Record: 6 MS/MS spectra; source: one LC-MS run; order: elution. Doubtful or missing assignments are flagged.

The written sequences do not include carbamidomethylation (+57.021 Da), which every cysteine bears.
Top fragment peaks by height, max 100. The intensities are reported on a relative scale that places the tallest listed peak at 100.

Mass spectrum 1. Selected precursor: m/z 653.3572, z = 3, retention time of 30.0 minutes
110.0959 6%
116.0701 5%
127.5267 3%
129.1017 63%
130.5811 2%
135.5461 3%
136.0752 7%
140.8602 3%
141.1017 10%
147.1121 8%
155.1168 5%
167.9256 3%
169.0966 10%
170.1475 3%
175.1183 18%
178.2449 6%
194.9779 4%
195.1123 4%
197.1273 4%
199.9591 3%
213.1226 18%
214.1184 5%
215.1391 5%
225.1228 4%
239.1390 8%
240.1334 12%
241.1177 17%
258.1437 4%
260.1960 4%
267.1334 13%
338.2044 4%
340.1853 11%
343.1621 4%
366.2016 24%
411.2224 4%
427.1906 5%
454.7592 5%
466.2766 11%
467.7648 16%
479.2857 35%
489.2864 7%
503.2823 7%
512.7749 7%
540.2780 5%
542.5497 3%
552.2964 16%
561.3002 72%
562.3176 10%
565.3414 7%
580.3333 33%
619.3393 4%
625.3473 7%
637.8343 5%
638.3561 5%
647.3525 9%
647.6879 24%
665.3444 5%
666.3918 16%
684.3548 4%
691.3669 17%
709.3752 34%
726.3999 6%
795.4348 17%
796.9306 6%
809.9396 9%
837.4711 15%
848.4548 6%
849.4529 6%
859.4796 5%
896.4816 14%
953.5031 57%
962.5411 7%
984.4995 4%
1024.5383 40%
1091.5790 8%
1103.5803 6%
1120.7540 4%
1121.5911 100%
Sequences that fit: not identified

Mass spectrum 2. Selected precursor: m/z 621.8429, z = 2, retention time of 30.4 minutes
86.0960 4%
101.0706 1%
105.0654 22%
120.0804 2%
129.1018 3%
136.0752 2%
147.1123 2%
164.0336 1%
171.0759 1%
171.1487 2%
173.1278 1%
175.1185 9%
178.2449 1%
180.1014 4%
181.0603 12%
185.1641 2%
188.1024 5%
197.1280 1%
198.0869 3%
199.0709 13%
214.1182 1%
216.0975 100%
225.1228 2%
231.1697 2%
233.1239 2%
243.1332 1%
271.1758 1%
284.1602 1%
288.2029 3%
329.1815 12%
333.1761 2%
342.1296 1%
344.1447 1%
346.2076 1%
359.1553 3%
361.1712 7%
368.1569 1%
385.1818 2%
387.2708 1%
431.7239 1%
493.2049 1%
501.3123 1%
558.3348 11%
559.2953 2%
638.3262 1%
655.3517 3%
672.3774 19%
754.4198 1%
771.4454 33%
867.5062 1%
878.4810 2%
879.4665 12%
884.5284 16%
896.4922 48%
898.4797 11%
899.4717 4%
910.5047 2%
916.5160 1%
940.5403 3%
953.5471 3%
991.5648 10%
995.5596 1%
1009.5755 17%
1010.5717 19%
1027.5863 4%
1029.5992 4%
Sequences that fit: unassigned

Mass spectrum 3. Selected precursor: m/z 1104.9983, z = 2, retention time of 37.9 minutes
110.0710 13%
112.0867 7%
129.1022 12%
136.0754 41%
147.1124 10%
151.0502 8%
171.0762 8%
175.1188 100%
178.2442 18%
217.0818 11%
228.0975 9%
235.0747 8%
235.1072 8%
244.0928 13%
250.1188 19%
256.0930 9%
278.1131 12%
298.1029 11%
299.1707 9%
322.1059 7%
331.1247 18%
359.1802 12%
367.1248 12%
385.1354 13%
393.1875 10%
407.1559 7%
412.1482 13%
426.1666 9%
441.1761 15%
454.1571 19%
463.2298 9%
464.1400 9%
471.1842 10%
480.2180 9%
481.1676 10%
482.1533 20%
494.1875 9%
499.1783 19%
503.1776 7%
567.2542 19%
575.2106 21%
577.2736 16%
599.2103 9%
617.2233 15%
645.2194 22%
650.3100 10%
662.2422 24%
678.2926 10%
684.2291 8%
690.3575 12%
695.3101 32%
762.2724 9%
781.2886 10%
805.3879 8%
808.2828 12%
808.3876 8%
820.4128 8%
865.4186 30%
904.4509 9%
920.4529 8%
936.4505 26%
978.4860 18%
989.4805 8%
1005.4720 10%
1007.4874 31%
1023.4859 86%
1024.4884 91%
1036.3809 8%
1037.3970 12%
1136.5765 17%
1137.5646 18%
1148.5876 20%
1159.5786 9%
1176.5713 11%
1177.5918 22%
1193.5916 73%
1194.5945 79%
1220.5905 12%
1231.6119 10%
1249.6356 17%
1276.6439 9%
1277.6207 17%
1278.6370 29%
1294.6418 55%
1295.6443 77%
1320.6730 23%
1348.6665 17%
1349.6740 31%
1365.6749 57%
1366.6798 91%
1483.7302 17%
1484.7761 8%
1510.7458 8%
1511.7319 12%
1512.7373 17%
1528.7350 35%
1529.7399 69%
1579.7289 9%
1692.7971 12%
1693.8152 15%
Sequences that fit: unassigned

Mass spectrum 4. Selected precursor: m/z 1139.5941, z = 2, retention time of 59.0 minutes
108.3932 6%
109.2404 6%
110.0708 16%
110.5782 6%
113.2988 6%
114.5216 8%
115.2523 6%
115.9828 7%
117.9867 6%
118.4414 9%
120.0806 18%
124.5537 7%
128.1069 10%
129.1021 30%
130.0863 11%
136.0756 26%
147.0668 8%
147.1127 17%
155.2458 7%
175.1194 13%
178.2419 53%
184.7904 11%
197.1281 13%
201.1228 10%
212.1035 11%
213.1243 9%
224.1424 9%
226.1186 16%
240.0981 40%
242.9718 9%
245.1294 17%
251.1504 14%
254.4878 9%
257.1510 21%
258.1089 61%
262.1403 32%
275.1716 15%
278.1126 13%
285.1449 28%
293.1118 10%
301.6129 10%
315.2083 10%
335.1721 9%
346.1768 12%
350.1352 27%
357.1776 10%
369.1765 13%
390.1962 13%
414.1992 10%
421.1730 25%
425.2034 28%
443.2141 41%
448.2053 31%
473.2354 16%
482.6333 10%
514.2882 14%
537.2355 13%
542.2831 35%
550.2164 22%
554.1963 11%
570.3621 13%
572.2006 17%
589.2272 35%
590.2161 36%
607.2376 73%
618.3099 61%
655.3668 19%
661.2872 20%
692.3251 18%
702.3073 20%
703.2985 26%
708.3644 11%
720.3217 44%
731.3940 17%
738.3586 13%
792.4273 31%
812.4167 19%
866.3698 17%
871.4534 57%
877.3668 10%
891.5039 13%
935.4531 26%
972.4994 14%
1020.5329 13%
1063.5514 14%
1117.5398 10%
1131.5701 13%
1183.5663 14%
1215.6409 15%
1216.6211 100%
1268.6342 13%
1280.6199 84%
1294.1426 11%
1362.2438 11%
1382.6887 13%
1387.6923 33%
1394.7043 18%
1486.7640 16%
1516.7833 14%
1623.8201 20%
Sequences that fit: no reliable match

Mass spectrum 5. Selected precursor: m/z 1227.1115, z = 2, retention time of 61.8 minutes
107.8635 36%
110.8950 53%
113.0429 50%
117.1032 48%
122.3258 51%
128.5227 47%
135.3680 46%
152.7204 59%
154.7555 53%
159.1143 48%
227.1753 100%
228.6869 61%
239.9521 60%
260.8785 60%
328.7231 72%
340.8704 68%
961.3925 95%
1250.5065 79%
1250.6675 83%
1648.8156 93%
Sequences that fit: no confident match

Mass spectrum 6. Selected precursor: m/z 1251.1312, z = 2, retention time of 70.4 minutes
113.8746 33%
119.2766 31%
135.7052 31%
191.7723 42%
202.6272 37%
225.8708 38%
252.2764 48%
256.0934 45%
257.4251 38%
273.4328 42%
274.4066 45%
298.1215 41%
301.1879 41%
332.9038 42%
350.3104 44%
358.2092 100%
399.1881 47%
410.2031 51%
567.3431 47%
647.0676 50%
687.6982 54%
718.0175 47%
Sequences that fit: no reliable match

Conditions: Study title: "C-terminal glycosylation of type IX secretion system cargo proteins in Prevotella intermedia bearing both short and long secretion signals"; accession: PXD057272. Organism(s): Prevotella intermedia ATCC 25611 = DSM 20706. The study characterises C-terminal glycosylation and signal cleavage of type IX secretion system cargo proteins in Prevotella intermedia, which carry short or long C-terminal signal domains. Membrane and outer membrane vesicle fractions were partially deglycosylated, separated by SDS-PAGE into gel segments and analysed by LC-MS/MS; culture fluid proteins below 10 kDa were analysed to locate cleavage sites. The sample: strain: ATCC 25611; medium: brain-heart infusion and tryptic soy broth with hemin, vitamin K and cysteine; time: 24 h growth. Enzymatic digestion was performed using trypsin. The spectra were recorded on Orbitrap Fusion Lumos.